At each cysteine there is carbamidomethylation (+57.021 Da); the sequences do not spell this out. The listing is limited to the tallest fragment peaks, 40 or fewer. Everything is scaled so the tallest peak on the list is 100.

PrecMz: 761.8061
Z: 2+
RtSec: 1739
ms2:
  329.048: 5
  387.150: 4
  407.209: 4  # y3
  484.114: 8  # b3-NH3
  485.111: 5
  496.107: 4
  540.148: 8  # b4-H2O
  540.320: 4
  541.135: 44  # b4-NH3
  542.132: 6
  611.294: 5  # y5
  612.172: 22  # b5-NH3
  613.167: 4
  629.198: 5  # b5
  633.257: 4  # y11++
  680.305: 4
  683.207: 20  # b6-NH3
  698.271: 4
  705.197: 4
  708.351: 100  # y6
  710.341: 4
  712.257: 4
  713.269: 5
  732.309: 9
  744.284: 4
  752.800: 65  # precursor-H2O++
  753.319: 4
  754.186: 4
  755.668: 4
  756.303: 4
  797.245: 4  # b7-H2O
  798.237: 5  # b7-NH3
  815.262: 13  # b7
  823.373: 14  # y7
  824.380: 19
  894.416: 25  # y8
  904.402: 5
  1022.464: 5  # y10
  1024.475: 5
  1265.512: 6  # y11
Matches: {"QEY(+79.97)GAADPGFTMR": "99%"}
Mods: phosphorylation on Y3 | Share of listed intensity explained: 76% | Backbone bonds with an ion: 7 of 12 | Species: Homo sapiens | Order taken from the database: Q1-E2, G4-A5, G9-F10, T11-R13

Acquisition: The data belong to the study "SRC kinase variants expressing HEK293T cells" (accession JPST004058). The sample originates from Homo sapiens. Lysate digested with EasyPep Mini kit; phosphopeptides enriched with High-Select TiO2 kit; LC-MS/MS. Enzyme used for proteolysis: trypsin.